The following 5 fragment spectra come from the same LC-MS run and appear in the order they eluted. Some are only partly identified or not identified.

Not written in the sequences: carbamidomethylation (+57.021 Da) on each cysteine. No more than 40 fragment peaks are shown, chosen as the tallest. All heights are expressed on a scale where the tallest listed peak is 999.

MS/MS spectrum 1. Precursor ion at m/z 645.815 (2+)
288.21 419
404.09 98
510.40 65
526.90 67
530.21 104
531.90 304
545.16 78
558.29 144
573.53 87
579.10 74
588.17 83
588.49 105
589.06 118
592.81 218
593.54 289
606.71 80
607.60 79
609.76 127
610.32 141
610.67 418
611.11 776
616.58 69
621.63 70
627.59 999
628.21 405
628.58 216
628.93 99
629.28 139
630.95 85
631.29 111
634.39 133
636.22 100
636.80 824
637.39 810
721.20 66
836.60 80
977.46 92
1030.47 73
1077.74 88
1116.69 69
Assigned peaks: 558.29 (y5), 1077.74 (y10), 1030.47 (b10-NH3), 1116.69 (a11), 636.80 (precursor-H2O^2+)
Proposed sequence: VNTSDDTLSNPK, probability 0.25
Precursor neutral mass: 1289.615 Da

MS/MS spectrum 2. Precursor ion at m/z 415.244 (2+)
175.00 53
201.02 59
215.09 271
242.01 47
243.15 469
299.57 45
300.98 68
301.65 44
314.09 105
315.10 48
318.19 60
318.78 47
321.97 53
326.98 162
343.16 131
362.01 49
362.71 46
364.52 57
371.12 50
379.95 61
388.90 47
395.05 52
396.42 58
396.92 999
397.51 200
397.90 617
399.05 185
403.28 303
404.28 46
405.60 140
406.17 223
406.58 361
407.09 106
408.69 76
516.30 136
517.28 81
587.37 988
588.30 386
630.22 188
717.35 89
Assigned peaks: 175.00 (y1), 403.28 (y3), 516.30 (y4), 587.37 (y5), 243.15 (b2), 314.09 (b3), 215.09 (a2), 406.58 (precursor-H2O^2+), 404.28 (y3 isotope), 588.30 (y5 isotope)
Proposed sequence: LEAIVER, probability 0.60
Precursor neutral mass: 828.473 Da

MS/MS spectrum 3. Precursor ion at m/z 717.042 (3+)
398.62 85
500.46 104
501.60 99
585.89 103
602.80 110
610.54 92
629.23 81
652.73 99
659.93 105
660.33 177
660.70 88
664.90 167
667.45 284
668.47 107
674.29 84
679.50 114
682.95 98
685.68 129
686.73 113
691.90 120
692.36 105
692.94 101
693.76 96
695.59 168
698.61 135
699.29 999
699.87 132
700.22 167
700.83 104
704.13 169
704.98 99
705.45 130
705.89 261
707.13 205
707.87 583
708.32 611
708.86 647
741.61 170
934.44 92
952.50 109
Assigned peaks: nothing assigned
Proposed sequence: unknown
Precursor neutral mass: 2148.104 Da

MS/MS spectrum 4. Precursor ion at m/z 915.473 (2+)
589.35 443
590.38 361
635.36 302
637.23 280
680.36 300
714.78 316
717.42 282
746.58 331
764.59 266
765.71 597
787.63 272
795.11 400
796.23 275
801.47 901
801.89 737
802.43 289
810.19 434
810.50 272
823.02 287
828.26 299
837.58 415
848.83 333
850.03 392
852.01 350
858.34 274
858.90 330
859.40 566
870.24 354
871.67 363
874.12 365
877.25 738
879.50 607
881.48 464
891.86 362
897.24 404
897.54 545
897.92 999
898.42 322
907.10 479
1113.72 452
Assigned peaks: 589.35 (y5), 717.42 (y6), 795.11 (y14^2+), 858.90 (y15^2+), 680.36 (b6-NH3)
Proposed sequence: LQAQQQDSTIQNLQSK, probability 0.45
Precursor neutral mass: 1828.931 Da

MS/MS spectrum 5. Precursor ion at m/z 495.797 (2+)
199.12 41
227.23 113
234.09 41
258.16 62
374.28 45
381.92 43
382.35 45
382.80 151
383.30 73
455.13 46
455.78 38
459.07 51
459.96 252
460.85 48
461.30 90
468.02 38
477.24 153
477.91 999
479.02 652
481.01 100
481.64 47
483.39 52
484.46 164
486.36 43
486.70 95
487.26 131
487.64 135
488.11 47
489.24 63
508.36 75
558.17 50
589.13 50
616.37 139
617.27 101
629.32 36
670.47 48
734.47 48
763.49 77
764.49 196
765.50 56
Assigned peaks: nothing assigned
Proposed sequence: none found
Precursor neutral mass: 989.579 Da

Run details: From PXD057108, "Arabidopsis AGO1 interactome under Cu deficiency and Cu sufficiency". The material is from Arabidopsis thaliana. Seedlings grown 12 days on Cu-sufficient or Cu-deficient plates; TST-AGO1 complexes purified on Strep-Tactin XT; short SDS-PAGE, in-gel trypsin digestion, C18 desalting; nanoLC C18 60 min gradient, Orbitrap Fusion positive DDA Top50 with CID ion-trap MS/MS. Sample conditions: strain: Col-0; material: seedlings; time: 12 days growth; extract: Strep-Tactin affinity purification of TST-AGO1 complexes. Digestion enzyme: trypsin. Acquisition details: instrument Orbitrap Fusion, fragmentation CID. Expect fragment mass errors of up to 0.5 m/z.